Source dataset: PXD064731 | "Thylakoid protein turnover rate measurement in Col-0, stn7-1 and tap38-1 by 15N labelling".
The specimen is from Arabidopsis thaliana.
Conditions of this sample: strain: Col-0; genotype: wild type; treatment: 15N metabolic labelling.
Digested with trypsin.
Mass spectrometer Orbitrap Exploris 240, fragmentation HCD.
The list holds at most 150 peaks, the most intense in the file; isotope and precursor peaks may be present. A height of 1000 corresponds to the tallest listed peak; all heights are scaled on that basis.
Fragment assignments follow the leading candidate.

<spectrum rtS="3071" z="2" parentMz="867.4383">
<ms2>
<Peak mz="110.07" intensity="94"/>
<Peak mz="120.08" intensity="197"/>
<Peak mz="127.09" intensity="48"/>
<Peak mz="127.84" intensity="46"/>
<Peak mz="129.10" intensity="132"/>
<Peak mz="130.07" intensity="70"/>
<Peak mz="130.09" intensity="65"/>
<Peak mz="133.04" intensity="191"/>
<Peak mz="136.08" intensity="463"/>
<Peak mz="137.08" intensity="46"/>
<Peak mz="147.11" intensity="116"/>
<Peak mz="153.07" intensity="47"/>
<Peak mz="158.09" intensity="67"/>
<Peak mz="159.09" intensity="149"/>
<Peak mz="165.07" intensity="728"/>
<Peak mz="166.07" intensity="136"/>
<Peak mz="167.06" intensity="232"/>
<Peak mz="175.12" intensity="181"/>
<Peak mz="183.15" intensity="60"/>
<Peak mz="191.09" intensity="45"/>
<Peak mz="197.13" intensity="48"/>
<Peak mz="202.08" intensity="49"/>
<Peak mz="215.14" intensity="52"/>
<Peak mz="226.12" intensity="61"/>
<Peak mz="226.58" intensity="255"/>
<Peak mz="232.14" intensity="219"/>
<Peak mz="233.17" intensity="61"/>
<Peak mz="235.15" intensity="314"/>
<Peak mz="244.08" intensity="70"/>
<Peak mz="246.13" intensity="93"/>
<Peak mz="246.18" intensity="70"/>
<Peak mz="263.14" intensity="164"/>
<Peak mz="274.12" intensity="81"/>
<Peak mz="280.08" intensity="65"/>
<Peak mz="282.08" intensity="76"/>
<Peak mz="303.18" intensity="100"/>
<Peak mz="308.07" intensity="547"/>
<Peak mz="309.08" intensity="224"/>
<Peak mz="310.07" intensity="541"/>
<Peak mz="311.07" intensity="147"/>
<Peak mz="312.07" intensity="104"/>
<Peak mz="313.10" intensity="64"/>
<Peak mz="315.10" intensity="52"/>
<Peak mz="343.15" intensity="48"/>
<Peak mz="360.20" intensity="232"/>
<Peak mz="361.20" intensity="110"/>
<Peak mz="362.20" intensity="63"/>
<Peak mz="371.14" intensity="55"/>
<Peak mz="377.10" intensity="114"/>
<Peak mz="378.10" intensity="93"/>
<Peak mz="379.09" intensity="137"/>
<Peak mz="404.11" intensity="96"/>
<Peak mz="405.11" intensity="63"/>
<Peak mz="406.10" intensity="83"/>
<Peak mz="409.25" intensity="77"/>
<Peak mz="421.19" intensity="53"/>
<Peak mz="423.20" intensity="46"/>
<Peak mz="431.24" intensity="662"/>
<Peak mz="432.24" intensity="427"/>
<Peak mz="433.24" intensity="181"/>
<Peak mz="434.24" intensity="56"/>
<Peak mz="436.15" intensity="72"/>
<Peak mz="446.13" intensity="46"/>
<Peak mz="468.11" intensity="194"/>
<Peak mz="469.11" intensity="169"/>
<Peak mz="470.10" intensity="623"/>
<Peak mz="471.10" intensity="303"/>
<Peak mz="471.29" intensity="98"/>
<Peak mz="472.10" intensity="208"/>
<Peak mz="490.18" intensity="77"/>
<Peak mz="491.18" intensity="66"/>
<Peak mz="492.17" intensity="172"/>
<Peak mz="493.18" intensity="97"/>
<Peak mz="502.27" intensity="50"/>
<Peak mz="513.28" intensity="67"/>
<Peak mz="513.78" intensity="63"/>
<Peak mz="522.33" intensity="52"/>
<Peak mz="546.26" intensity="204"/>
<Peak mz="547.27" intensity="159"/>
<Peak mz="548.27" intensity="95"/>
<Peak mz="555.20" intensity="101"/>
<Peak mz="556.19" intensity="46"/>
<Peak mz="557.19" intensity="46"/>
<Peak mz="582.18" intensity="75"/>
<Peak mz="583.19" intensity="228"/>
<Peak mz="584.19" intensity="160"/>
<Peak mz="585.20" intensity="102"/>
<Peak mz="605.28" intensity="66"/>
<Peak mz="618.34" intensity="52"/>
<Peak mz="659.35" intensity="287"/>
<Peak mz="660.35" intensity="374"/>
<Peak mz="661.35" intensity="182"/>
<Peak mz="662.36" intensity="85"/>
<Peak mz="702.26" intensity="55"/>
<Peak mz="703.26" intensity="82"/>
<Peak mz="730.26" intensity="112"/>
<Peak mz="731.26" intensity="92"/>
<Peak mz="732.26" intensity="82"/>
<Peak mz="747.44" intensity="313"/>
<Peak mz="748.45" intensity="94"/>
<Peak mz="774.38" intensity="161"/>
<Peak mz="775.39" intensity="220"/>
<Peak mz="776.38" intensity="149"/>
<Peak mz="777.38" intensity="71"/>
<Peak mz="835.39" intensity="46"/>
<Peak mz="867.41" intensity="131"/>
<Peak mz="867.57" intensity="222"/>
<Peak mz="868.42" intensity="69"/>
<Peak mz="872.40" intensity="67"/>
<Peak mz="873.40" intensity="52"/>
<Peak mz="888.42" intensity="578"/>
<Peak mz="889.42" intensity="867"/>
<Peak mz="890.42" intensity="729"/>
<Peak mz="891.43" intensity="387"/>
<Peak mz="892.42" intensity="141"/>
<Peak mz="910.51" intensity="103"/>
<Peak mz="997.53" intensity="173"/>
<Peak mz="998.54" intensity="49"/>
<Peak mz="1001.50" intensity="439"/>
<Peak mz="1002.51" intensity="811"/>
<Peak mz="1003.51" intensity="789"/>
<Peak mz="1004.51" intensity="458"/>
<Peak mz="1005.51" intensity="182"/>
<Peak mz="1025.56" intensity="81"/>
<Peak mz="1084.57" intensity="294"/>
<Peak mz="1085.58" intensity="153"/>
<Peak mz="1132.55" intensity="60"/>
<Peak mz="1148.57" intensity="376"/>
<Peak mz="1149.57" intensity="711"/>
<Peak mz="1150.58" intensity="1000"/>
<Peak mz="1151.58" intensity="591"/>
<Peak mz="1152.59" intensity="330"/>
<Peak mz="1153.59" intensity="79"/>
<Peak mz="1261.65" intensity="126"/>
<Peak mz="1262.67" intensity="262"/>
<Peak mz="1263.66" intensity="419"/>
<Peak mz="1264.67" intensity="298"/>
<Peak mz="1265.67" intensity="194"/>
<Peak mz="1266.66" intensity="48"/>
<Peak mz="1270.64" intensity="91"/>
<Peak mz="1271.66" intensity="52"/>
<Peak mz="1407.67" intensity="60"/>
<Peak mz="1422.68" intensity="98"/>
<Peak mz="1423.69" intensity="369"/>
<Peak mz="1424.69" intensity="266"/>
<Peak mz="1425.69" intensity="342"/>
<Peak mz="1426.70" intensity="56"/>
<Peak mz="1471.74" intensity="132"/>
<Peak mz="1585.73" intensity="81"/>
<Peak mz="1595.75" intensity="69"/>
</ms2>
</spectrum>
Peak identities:
* 129.10 = y1-H2O
* 130.09 = y1-NH3
* 136.08 = Y immonium
* 137.08 = Y immonium iso1
* 147.11 = y1
* 159.09 = W immonium
* 235.15 = a2
* 246.18 = y2
* 263.14 = b2
* 409.25 = y3
* 522.33 = y4
* 747.44 = y6
* 748.45 = y6 iso1
* 910.51 = y7
* 997.53 = y8
* 998.54 = y8 iso1
* 1084.57 = y9
* 1085.58 = y9 iso1
* 1270.64 = y10
* 1471.74 = y12
First choice: VYSNWSSYPQLYVK
Certainty: 90%
Modifications: none
Error: +9.2 ppm
Intensity explained: 11%
Bonds covered: 10 of 13
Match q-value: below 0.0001
Precursor neutral mass: 1732.862 Da